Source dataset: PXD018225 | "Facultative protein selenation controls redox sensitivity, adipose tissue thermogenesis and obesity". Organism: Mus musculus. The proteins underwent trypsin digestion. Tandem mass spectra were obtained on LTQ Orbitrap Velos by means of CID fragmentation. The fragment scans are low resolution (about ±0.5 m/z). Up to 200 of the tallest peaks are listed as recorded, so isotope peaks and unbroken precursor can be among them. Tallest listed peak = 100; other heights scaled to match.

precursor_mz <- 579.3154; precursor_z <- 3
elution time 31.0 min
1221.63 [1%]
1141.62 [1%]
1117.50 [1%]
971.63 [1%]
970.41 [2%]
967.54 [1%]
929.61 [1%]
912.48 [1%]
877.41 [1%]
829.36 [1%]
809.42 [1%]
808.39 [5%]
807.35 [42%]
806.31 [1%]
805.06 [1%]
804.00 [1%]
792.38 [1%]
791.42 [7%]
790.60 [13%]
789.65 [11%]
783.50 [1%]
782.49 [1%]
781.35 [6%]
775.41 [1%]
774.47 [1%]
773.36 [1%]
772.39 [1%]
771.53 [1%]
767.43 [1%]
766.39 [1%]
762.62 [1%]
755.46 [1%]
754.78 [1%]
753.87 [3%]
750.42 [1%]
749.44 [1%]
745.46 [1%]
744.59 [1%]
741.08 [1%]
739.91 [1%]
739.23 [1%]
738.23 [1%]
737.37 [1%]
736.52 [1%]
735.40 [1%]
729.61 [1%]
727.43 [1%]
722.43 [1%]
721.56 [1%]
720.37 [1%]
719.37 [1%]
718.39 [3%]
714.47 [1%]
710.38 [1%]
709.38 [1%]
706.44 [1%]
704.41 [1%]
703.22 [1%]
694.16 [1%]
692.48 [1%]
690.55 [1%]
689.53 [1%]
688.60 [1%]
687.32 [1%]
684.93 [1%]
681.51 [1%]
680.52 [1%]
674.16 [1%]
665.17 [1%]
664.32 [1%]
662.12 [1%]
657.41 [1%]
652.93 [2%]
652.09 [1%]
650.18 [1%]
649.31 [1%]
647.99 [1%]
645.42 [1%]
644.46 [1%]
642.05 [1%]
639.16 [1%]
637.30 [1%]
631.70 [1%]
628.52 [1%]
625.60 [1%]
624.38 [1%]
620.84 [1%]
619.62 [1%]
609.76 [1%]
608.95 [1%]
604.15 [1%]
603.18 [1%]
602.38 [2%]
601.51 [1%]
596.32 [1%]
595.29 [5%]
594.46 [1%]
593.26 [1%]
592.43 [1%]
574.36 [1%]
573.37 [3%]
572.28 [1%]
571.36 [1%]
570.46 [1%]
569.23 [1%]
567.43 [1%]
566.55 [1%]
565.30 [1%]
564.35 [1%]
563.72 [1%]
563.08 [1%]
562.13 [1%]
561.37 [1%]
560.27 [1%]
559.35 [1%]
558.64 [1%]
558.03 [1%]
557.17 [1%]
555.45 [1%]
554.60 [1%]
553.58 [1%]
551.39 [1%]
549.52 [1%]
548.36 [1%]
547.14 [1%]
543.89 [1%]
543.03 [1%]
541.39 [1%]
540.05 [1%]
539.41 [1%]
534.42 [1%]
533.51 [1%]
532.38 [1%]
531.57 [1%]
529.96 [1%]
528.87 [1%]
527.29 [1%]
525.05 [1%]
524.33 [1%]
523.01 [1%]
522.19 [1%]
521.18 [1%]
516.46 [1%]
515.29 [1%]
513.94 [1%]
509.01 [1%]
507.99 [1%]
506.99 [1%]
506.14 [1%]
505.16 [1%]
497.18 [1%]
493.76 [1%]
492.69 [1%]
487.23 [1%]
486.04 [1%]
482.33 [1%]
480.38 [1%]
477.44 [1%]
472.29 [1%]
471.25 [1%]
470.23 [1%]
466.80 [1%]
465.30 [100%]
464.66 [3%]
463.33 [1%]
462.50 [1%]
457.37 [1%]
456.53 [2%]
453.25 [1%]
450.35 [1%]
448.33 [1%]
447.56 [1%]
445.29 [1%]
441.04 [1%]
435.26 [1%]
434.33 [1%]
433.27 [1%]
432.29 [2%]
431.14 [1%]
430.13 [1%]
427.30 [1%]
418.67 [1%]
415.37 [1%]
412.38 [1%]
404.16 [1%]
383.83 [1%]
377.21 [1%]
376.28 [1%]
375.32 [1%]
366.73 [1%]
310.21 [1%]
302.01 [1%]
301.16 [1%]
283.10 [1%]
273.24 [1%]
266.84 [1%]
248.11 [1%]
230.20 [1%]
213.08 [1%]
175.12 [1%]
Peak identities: 432.29 = b2 | 433.27 = b2 13C | 465.30 = y5 2+ | 573.37 = p-H2O 3+ | 595.29 = b3 | 596.32 = b3 13C | 602.38 = y3-NH3 | 603.18 = y3-NH3 13C | 718.39 = y9 2+ | 781.35 = b9 2+ | 807.35 = b5 | 808.39 = b5 13C
Possible sequences: {"(tmt)-AMYPDYFSK(tmt)R": 0.99}
PTMs: a TMT 6/10/11-plex tag on the N-terminus and a TMT 6/10/11-plex tag on K9
Precursor mass error: +4.3 ppm
Intensity explained: 59%
Bond coverage: 5 of 9
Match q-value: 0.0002
From protein: NADH dehydrogenase [ubiquinone] 1 beta subcomplex subunit 9 (Ndufb9, Q9CQJ8)
Location: 113-122
Protein's organism: Mus musculus
Order not shown by the fragments: P4-D5, Y6-K9